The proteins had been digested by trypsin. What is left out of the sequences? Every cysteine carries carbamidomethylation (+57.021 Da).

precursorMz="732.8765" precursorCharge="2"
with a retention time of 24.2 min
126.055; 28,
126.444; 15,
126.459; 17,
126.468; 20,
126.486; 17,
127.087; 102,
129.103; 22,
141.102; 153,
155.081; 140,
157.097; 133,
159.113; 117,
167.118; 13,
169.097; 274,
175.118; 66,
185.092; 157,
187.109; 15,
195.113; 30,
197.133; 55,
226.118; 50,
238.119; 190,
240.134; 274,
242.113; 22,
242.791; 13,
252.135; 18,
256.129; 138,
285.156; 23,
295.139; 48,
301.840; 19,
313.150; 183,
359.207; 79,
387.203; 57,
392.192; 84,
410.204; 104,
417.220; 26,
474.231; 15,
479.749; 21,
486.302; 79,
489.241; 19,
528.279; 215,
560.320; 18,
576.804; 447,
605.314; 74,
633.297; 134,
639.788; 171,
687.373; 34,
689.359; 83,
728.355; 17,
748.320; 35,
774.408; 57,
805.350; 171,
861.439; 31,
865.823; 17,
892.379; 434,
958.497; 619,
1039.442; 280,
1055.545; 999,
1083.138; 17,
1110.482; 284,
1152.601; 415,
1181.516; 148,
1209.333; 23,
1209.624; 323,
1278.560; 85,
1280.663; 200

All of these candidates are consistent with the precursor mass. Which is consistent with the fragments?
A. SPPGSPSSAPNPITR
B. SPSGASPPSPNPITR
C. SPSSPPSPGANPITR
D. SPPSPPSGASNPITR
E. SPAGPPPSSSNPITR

Option E: SPAGPPPSSSNPITR. For the b and y ions, the match counts are 5 for A, 5 for B, 5 for C, 6 for D and 19 for E.

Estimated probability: 99%
Fragment matches:
m/z 175.12: y1 +R
m/z 486.30: y4 +PIT
m/z 687.37: y6 +SN
m/z 774.41: y7 +S
m/z 861.44: y8 +S
m/z 958.50: y9 +P
m/z 479.75: y9²⁺
m/z 1055.55: y10 +P
m/z 528.28: y10²⁺
m/z 1152.60: y11 +P
m/z 576.80: y11²⁺
m/z 1209.62: y12 +G
m/z 605.31: y12²⁺
m/z 1280.66: y13 +A
m/z 689.36: y14²⁺ +P
m/z 185.09: b2 +SP
m/z 256.13: b3 +A
m/z 313.15: b4 +G
m/z 410.20: b5 +P
m/z 238.12: b3-H2O
m/z 295.14: b4-H2O
m/z 392.19: b5-H2O
m/z 489.24: b6-H2O
m/z 157.10: a2
m/z 285.16: a4
m/z 127.09: int(GP-CO)
m/z 141.10: int(PA-CO)
m/z 155.08: int(GP)
m/z 167.12: int(PP-CO)
m/z 169.10: int(PA)
m/z 195.11: int(PP)
m/z 226.12: int(PAG)
m/z 252.14: int(GPP)